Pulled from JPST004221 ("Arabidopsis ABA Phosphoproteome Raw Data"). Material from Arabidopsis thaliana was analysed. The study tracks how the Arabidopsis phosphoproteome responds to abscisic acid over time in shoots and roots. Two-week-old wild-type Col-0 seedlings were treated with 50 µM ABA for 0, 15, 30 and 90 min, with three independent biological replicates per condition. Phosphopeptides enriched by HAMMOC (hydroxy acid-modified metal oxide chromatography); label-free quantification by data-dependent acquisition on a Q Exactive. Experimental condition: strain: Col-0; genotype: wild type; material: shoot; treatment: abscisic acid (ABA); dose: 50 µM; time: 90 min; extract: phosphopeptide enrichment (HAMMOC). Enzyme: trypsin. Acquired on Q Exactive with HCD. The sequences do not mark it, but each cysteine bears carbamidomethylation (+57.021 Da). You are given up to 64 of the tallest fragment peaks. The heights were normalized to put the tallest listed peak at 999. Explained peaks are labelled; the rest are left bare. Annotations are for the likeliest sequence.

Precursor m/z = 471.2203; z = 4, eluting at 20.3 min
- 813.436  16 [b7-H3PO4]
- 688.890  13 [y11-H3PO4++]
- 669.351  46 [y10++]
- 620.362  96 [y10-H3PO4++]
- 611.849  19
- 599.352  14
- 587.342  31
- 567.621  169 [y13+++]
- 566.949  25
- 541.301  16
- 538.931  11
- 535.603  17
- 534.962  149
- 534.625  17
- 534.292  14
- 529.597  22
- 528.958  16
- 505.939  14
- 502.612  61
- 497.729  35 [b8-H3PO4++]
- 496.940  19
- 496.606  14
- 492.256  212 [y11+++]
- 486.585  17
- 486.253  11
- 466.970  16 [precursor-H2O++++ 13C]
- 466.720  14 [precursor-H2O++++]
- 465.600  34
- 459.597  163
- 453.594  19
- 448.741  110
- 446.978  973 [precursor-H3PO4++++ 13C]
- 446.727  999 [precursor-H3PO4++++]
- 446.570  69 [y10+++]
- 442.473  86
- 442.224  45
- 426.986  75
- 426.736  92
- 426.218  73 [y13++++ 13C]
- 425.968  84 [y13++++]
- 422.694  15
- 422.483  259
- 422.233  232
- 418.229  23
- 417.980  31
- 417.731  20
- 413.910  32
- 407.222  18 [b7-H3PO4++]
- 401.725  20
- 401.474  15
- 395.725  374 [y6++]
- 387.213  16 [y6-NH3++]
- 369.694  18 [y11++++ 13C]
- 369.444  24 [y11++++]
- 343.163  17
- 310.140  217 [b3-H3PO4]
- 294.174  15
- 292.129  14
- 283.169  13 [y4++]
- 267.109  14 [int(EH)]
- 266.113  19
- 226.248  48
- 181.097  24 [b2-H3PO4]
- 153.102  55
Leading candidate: T[+79.9663]PEHPLRT[+79.9663]PQHRPR
P(correct): 0.99
PTMs: phosphorylation on T1 and phosphorylation on T8; Calculated monoisotopic mass: 1880.8560 Da; Error: -2.1 ppm; Intensity explained: 65%; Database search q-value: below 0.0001; Order not shown by the fragments: P2-E3, P5-T8, P9-Q10, H11-R14